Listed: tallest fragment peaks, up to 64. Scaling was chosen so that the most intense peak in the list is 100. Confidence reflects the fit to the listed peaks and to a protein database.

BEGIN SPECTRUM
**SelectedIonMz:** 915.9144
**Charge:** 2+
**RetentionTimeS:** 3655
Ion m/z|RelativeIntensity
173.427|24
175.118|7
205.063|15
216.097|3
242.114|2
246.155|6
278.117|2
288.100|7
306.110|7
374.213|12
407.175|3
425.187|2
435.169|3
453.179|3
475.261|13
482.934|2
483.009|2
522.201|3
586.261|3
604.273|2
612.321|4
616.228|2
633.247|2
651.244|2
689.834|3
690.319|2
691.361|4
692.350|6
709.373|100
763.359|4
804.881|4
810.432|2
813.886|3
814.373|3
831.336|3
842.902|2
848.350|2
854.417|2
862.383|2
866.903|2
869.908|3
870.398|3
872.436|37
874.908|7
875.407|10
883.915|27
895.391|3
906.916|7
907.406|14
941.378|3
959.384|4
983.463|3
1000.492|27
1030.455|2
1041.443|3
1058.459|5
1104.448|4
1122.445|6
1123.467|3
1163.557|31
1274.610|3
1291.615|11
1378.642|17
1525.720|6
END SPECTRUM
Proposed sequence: M(+15.99)GTFSQYQYPHTQAR
Confidence: 99%
Modifications: oxidation on M1; Matched intensity: 83%; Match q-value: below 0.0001; Precursor neutral mass: 1829.814 Da
What each peak is:
mz,ion
709.373,y_6
872.436,y_7
1163.557,y_9
883.915,prec-CH4SO(2+)
1000.492,y_8
1378.642,y_11
205.063,b_2
907.406,prec-NH3(2+)
475.261,y_4
374.213,y_3
1291.615,y_10
306.110,b_3
288.100,b_3-H2O
175.118,y_1
906.916,prec-H2O(2+)
1525.720,y_12
1122.445,b_9
692.350,y_6-NH3
246.155,y_2
1058.459,b_9-CH4SO
804.881,y_13-H2O(2+)
1104.448,b_9-H2O
691.361,y_6-H2O
612.321,y_5
959.384,b_8
763.359,y_12(2+)
813.886,y_13(2+)
522.201,b_5-H2O
689.834,y_11(2+)
831.336,b_7
435.169,b_4-H2O
983.463,y_8-NH3
216.097,int(SQ)
941.378,b_8-H2O
453.179,b_4
895.391,b_8-CH4SO
242.114,b_3-CH4SO
854.417,y_7-H2O
604.273,b_6-CH4SO
278.117,a_3
425.187,a_4
651.244,b_6-NH3

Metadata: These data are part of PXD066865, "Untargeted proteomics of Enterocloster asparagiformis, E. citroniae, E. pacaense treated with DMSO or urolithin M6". The protease used was trypsin. Acquisition was done on Orbitrap Fusion.